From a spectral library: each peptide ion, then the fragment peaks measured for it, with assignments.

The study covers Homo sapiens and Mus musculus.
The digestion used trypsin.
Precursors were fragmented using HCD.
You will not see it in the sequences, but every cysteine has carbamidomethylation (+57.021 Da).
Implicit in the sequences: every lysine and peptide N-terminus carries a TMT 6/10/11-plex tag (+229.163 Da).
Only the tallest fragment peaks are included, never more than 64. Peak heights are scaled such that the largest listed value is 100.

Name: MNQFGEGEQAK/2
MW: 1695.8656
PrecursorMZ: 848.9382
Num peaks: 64
173.15 6
176.16 6
186.15 6
187.07 3 int GE
188.16 7
230.14 4
230.17 100 whole tag
243.11 5 int NQ
248.18 3
290.18 2
290.87 2
333.22 14 a1
361.21 23 b1
376.27 32 y1
378.24 3
393.23 5
447.25 5 a2
447.31 16 y2
475.25 21 b2
476.25 3
492.28 8
529.29 4
547.31 3
558.34 5 y3-17
575.31 9 a3
575.38 8 y3
603.21 3
603.31 31 b3
686.40 3 y4-18
702.38 3
704.42 4 y4
722.39 9 a4
750.38 16 b4
761.43 20 y5
807.40 9 b5
817.43 3
832.44 5
839.93 3 prec-18^2
840.43 14 prec-17^2
890.48 6 y6
908.45 7 a6
936.44 15 b6
947.50 17 y7
976.44 3 b7-17
993.46 7 b7
1094.54 18
1122.51 14 b8
1139.53 3
1205.59 4 y9-17
1222.60 6
1233.53 3 b9-17
1250.57 7 b9
1251.59 3
1321.61 6 b10
1336.67 5 y10
1339.60 6
1467.69 6
1521.71 4
1522.71 5
1523.74 4
1524.73 7
1538.76 6
1539.74 21
1541.75 14
Probability: 0.99

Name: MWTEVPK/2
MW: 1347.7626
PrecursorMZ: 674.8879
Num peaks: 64
110.07 7
120.08 3
136.08 3
156.08 6
159.09 3 immonium W
173.15 4
175.12 5
175.16 4
176.16 6
186.15 4
188.16 6
230.17 98 whole tag
235.12 5
237.17 3
248.18 11
253.13 5
316.20 4
318.21 4
333.22 17 a1
343.25 5
361.21 36 b1
365.24 3
367.17 3
376.28 37 y1
386.30 32
393.23 9 y5-17^2
399.17 4
412.27 3
434.26 5
473.33 100 y2
475.34 6
494.25 5
505.32 9
506.32 10
511.34 11
519.29 5 a2
530.35 4
533.33 7
547.29 12 b2
572.40 11 y3
642.37 7
643.38 8
648.34 10 b3
652.87 4
665.88 5 prec-18^2
666.39 3
683.43 3 y4-18
701.44 6 y4
749.38 7 a4
755.46 9
756.46 10
759.37 4 b4-18
777.38 44 b4
802.49 10 y5
818.43 3
843.51 8
848.45 7 a5
876.44 28 b5
988.56 10 y6
1119.61 5
1190.63 8
1191.64 18
1193.65 11
1194.65 11
Probability: 0.99

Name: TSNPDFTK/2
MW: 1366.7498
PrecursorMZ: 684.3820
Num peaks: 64
110.07 4
173.15 8
175.12 4
175.16 4
176.16 8
186.15 6
188.16 7
230.17 100 whole tag
248.18 8
287.19 5
303.22 9 a1
317.20 4
331.22 19 b1
345.20 8
376.27 37 y1
390.25 5 a2
416.27 3
418.25 12 b2
463.31 3
471.31 4
473.33 6
477.32 12 y2
489.36 13
504.30 12 a3
524.35 3
532.29 28 b3
607.31 3
624.39 32 y3
629.35 5 b4
647.36 4
652.37 11
652.87 66
662.37 8
675.37 8 prec-18^2
675.87 13 prec-17^2
676.36 7
691.42 4
692.43 4
739.42 5 y4
744.37 29 b5
816.39 9
836.47 24 y5
861.48 5
891.44 5 b6
950.52 4 y6
964.49 3 a7
992.49 8 b7
993.47 3
1010.50 4
1037.54 8 y7
1138.60 7
1146.62 5
1147.61 11
1148.59 3
1149.62 4
1150.60 6
1192.59 4
1193.61 5
1195.63 4
1196.60 4
1209.63 18
1210.63 33
1212.63 19
1213.63 27
Probability: 0.99

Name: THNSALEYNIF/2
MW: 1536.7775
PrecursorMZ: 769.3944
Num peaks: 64
110.07 3 immonium H
120.08 4 immonium F
136.07 25 immonium Y
166.08 3 y1
175.12 4
178.30 4
200.14 19 int NI-28
228.13 5 int NI
230.17 15 whole tag
243.13 8 int LE
245.18 14
247.11 7
265.12 3 int EY-28
275.10 6 int EY-18
278.11 19 int YN
279.17 5 y2
291.66 13
293.11 4 int EY
314.17 3 int ALE
321.18 4
326.17 33
331.22 3 b1
335.14 4
335.18 60
346.18 6
347.69 6
348.19 3
356.70 9
361.19 3
361.69 53 b5-18^2
370.70 100 b5^2
376.27 6
389.14 5
391.20 3 int YNI
413.24 13
427.24 56 b6^2
440.28 3 a2
468.28 13 b2
477.76 13
482.76 3 b7-18^2
483.25 7 b7-17^2
491.76 84 b7^2
550.29 4
554.32 3 a3
559.30 5
566.32 3
573.29 12 b8^2
582.32 14 b3
630.30 3
641.36 3
651.34 3 b4-18
669.35 19 b4
712.39 12 a5
722.38 6 b5-18
723.38 4
740.39 50 b5
825.48 6 a6
853.47 29 b6
954.51 4 a7
965.49 4 b7-17
982.52 39 b7
1117.56 4
1145.58 7 b8
1259.63 9 b9
Probability: 0.99